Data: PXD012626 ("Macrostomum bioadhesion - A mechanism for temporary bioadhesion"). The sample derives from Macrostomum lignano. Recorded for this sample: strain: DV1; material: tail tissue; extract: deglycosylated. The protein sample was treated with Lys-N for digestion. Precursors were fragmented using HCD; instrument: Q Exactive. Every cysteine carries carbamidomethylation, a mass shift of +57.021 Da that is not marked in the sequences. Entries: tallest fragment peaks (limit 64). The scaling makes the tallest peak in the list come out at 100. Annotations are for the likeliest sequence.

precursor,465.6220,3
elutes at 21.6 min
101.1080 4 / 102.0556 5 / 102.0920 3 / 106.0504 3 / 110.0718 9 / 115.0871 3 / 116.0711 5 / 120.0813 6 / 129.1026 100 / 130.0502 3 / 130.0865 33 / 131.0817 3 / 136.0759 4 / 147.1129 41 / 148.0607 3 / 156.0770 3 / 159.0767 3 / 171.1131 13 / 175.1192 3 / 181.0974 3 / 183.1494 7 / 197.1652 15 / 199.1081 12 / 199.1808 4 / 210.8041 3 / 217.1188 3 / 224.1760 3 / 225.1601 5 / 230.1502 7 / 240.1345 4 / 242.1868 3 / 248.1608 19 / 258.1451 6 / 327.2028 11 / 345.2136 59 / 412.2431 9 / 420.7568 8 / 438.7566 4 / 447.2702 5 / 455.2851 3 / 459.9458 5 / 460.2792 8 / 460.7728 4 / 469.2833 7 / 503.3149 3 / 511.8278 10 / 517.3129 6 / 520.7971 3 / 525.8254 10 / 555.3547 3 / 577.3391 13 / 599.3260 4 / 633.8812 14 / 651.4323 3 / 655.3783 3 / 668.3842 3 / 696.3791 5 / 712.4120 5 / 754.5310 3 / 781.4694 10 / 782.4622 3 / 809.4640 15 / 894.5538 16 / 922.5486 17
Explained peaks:
y1 147.11
y2 248.16
y3 345.21
y5 555.35
y9++ 520.80
y10++ 577.34
y11++ 633.88
b2 242.19
b7++ 420.76
b8++ 469.28
b9++ 525.83
y1-H2O 129.10
y1-NH3 130.09
y2-H2O 230.15
y2-NH3++ 116.07
y3-H2O 327.20
b2-H2O 224.18
b2-NH3 225.16
b7-NH3++ 412.24
b8-H2O++ 460.28
b8-NH3++ 460.77
b9-NH3++ 517.31
a1 101.11
prec-NH3+++ 459.95
int TP-CO 171.11
int TP-H2O 181.10
int TP 199.11
Assignment: KLINRNTPIPTK
Posterior probability: 99%
Also possible: none found
Formula: C62H111N19O17
Mass error: +2.6 ppm
Share of listed intensity explained: 66%
Bonds covered: 8 of 11
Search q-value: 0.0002
Order taken from the database: N4-T7